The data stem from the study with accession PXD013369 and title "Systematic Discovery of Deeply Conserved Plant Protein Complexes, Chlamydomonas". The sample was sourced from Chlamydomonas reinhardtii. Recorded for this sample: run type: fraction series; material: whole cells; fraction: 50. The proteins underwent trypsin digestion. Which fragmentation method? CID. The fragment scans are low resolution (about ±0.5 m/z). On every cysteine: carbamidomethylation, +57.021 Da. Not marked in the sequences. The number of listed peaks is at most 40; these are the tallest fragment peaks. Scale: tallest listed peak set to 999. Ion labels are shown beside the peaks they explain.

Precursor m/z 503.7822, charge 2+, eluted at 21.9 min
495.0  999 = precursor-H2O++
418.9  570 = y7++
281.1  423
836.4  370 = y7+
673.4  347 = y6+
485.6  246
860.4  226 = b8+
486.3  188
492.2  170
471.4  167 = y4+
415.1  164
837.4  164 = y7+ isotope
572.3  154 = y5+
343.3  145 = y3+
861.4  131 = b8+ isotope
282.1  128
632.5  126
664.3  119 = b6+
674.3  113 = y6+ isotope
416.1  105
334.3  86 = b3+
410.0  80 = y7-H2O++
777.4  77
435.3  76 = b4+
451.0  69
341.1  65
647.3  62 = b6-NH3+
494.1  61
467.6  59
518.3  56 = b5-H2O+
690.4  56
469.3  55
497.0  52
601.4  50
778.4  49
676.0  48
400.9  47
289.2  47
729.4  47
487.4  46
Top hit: GLYTTQPVK 0.99
Chemical formula: C46H75N11O14
Calculated monoisotopic mass: 1005.5495 Da
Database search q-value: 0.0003